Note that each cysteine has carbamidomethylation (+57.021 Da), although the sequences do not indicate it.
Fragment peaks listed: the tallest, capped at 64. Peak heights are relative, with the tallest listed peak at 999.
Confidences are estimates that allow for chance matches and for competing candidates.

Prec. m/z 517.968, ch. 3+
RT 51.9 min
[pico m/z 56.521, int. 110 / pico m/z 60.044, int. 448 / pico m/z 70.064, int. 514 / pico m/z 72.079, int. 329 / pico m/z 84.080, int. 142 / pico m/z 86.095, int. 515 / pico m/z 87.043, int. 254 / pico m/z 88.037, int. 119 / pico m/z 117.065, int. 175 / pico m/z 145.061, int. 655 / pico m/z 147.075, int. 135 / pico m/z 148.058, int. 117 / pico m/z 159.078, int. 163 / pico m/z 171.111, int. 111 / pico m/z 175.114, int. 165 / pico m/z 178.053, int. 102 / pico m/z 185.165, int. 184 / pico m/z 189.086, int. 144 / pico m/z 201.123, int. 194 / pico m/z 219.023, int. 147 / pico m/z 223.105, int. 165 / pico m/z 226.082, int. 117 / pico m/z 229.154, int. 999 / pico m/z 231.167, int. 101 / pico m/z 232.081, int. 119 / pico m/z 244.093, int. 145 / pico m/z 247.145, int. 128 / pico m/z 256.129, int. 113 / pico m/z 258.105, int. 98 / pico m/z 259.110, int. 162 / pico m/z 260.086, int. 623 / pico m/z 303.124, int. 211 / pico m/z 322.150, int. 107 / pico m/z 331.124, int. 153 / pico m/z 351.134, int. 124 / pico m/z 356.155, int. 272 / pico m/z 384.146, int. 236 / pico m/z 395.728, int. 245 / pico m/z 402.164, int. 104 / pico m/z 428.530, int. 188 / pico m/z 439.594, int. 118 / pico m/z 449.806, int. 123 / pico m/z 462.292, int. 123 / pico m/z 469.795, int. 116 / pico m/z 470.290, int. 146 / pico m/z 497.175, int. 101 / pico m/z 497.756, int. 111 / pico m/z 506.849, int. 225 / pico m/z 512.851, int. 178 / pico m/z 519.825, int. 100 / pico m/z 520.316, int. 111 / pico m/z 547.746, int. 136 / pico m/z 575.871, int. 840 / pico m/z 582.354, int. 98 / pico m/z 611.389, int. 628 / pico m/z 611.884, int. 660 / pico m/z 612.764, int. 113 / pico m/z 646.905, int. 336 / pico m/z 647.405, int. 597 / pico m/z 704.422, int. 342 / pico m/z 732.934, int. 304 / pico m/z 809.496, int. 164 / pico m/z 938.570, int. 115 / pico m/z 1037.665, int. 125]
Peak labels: 229.154 = y(2) +PL | 582.354 = y(5) +PQK | 938.570 = y(8) +TVR | 469.795 = y(8)++ | 1037.665 = y(9) +V | 575.871 = y(10)++ +I | 611.389 = y(11)++ +A | 646.905 = y(12)++ +A | 704.422 = y(13)++ +D | 732.934 = y(14)++ +G | 145.061 = b(2) +SG | 260.086 = b(3) +D | 331.124 = b(4) +A | 402.164 = b(5) +A | 384.146 = b(5)-H2O | 60.044 = a(1) | 117.065 = a(2) | 201.123 = VT internal | 244.093 = GDA internal | 70.064 = imm P | 72.079 = imm V | 84.080 = imm K-NH3 | 86.095 = imm L/I
Leading candidate: SGDAAIVTVRPQKPL
Match probability: 99%
Modified residues: none
Chemical formula: C68H118N20O21
Explained intensity: 54%
Bonds covered: 9 of 14
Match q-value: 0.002
Protein: Elongation factor 1-alpha (tef1A, I3R1H3)
Position in protein: 373-387
Specificity: one end was not made by the enzyme

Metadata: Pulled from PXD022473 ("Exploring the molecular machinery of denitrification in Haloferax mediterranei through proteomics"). The sample material stems from Haloferax mediterranei ATCC 33500. The sample: strain: R-4 (ATCC 33500); material: membrane fraction (detergent micelles); genotype: wild type; treatment: anaerobic with 50 mM nitrate (denitrifying); time: 6 days anaerobic incubation; medium: 20% salt water with 0.5% yeast extract; extract: Triton X-100 solubilised membrane proteins; method: reversed-phase peptide LC, positive ESI QTOF, Auto MS/MS. Proteins were digested with trypsin. For these spectra the fragmentation method was CID.